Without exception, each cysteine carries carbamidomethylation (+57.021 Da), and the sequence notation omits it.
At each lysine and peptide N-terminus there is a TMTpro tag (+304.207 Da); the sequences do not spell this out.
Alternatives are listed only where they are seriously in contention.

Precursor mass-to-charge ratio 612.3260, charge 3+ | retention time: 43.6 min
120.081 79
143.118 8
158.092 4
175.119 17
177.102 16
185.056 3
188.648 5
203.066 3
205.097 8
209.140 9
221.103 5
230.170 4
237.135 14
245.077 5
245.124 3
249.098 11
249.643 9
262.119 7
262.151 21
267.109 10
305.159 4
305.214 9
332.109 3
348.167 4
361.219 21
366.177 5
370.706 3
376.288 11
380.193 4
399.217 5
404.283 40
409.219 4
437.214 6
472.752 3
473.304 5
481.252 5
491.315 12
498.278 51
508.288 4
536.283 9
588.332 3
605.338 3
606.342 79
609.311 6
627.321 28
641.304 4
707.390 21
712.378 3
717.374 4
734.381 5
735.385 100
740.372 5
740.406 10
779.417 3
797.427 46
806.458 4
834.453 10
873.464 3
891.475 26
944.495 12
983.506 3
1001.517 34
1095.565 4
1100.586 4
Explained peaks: 175.12 -> y1, 262.15 -> y2, 361.22 -> y3, 498.28 -> y4, 249.64 -> y4^2, 627.32 -> y5, 740.41 -> y6, 370.71 -> y6^2, 797.43 -> y7, 399.22 -> y7^2, 944.50 -> y8, 472.75 -> y8^2, 1001.52 -> y9, 1100.59 -> y10, 404.28 -> b1, 491.32 -> b2, 606.34 -> b3, 735.39 -> b4, 834.45 -> b5, 891.48 -> b6, 1095.57 -> b8, 158.09 -> y1-17, 245.12 -> y2-17, 481.25 -> y4-17, 609.31 -> y5-18, 305.16 -> y5-18^2, 779.42 -> y7-18, 983.51 -> y9-18, 473.30 -> b2-18, 588.33 -> b3-18, 717.37 -> b4-18, 873.46 -> b6-18, 376.29 -> a1, 707.39 -> a4, 806.46 -> a5, 177.10 -> internal GF-28, 185.06 -> internal SD-18, 203.07 -> internal SD, 205.10 -> internal GF, 209.14 -> internal HV-28, 237.14 -> internal HV, 245.08 -> internal DE, 249.10 -> internal EH-18, 262.12 -> internal GFG, 267.11 -> internal EH, 332.11 -> internal SDE, 348.17 -> internal EHV-18, 366.18 -> internal EHV, 380.19 -> internal LEH, 437.21 -> internal GLEH, 120.08 -> immonium F, 305.21 -> whole tag
Likeliest peptide: VSDEVGFGLEHVSR - 99%
Mods: only the fixed ones
Theoretical neutral mass: 1833.9546 Da
Mass error: +0.9 ppm
Share of listed intensity explained: 93%
Bond coverage: 13 of 13
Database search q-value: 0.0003
Organism: Rattus norvegicus
Neutral mass: 1833.956 Da
Order taken from the database: none

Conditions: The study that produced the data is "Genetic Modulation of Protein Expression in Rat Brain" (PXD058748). The sample was taken from Rattus norvegicus. The sample: material: whole brain. The protein sample was treated with trypsin for digestion. Acquired on Orbitrap Fusion with HCD.